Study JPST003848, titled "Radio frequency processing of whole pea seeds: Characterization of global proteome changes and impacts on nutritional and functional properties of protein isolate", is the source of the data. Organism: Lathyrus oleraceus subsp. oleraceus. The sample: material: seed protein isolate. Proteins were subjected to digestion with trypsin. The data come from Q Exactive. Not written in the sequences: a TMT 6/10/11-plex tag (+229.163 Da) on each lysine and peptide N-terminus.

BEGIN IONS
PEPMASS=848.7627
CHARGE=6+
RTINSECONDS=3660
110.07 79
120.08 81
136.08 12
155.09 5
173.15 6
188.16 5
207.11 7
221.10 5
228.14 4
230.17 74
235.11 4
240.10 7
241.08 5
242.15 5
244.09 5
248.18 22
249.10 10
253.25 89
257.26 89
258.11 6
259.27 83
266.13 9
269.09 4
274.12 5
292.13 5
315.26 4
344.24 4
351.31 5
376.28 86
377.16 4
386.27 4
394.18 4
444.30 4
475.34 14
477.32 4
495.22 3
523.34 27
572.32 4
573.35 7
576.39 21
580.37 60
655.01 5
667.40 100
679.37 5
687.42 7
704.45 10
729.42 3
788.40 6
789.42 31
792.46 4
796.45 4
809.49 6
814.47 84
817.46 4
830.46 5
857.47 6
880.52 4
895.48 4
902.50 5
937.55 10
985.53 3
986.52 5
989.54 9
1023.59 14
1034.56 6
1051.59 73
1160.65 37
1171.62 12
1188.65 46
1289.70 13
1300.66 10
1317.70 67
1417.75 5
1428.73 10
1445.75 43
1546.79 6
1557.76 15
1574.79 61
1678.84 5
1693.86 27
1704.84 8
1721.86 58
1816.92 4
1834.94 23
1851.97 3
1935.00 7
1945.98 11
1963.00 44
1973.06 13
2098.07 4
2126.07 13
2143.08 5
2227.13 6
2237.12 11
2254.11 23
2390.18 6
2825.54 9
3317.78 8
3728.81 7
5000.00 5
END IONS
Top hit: RFYLAGNHEQEFLQYQHQQGGKQEQENEGNNIFSGFK (very high, 99%)
Modifications: only the fixed ones | Elemental formula: C218[13C]12H339N60[15N]3O68 | Error: +0.1 ppm | Intensity explained: 69% | Cleavages seen: 20 of 36 | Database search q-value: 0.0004 | Order not shown by the fragments: F2-L4, H17-E26, N27-I32
Ions assigned: 376.28 -> y1, 523.34 -> y2, 580.37 -> y3, 667.40 -> y4, 814.47 -> y5, 386.27 -> b1, 809.49 -> b4, 880.52 -> b5, 937.55 -> b6, 1051.59 -> b7, 1188.65 -> b8, 1317.70 -> b9, 1445.75 -> b10, 1574.79 -> b11, 1721.86 -> b12, 1834.94 -> b13, 1963.00 -> b14, 655.01 -> b14 3+, 2126.07 -> b15, 2254.11 -> b16, 1816.92 -> b26 2+, 796.45 -> y5-H2O, 679.37 -> b3-NH3, 792.46 -> b4-NH3, 1034.56 -> b7-NH3, 1171.62 -> b8-NH3, 1428.73 -> b10-NH3, 1557.76 -> b11-NH3, 1704.84 -> b12-NH3, 1945.98 -> b14-NH3, 3728.81 -> b27-H2O, 1023.59 -> a7, 1160.65 -> a8, 1289.70 -> a9, 1417.75 -> a10, 1546.79 -> a11, 1693.86 -> a12, 1935.00 -> a14, 2098.07 -> a15, 207.11 -> internal-FS-CO, 235.11 -> internal-FS, 240.10 -> internal-EQ-H2O, 242.15 -> internal-LQ, 244.09 -> internal-EN, 258.11 -> internal-EQ, 266.13 -> internal-QH, 292.13 -> internal-QY, 394.18 -> internal-QHQ, 110.07 -> Imm-H, 120.08 -> Imm-F, 136.08 -> Imm-Y, 230.17 -> intact tag